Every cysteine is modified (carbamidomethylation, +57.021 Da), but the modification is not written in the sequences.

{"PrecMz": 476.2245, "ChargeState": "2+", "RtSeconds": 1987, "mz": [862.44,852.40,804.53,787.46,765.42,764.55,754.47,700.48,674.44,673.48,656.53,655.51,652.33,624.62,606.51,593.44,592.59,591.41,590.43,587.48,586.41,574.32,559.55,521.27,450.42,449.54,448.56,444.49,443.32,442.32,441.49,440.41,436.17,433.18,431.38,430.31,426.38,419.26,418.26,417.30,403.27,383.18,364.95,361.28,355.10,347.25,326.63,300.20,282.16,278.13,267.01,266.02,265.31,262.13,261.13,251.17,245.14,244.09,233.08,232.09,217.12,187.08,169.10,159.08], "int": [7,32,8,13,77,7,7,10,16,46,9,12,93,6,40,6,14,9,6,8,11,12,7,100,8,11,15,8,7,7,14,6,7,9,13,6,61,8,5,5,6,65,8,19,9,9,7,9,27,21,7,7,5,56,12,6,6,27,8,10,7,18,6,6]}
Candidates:
* VSLMCEGR, almost certain, 99%
Modifications: only the fixed ones; Elemental formula: C37H66N12O13S2; Calculated monoisotopic mass: 950.4314 Da; Error: +3.2 ppm; Bond coverage: 6 of 7
Assignments: 232.09 -> y(2); 361.28 -> y(3); 521.27 -> y(4); 261.13 -> y(4)^2; 652.33 -> y(5); 765.42 -> y(6); 383.18 -> y(6)^2; 852.40 -> y(7); 187.08 -> b(2); 300.20 -> b(3); 431.38 -> b(4); 591.41 -> b(5); 169.10 -> b(2)-H2O; 282.16 -> b(3)-H2O; 159.08 -> a(2); 403.27 -> a(4)

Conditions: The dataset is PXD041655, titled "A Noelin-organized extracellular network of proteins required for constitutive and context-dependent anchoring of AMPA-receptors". Organisms in this study: Mus musculus and Rattus norvegicus. Recorded for this sample: method: Orbitrap Elite, nanoLC-MS/MS, CID top-10, positive; genotype: Noelin-1 knockout; treatment: affinity purification with anti-Noelin-1 antibody (commercial). Enzymatic digestion was performed using trypsin. Fragmentation mode: CID. Fragment tolerance: 0.5 m/z.